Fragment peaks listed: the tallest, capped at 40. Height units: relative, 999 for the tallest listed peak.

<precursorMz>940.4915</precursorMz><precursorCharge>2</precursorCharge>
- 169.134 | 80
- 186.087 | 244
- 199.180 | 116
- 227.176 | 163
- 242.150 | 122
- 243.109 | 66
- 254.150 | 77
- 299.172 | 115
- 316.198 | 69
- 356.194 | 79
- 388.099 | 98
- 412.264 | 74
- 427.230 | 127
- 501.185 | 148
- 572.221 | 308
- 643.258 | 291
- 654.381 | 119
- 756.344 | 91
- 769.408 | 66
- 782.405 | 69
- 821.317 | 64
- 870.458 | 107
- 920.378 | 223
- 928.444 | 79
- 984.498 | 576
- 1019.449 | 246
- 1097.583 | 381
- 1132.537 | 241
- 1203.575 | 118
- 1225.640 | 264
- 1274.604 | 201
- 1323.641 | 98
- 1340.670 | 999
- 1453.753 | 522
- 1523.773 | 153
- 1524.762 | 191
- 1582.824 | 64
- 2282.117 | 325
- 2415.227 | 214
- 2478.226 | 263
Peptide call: ANLQIDQINTDLNLER[Label:13C(6)15N(4)] (99%)
Modifications: a heavy SILAC label on R16; Monoisotopic mass: 1878.9675 Da; Precursor mass error: +0.5 ppm; Intensity explained: 43%; Bond coverage: 10 of 15; Protein: Myosin-9 (MYH9, P35579); Protein's organism: Homo sapiens; Order taken from the database: A1-N2, L12-R16
What each peak is: 1340.670 y11; 984.498 y8; 1097.583 y9; 1225.640 y10; 186.087 b2; 427.230 b4; 242.150 internal LQ; 654.381 y5; 299.172 b3; 870.458 y7; 1323.641 y11-NH3; 356.194 internal NLQ; 782.405 y13-H2O++; 769.408 y6

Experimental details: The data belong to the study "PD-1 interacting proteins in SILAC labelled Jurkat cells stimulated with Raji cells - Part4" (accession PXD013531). The sample analysed here came from Homo sapiens. Conditions of this sample: strain: Jurkat T cells with heavy-labelled Raji B cells; material: PD-1-OST affinity-purified complexes from cell lysate; extract: Strep-Tactin affinity purification. Enzyme: trypsin. The instrument was Orbitrap Fusion Lumos. Fragment m/z values are singly charged equivalents where a charge could be assigned, and as recorded otherwise.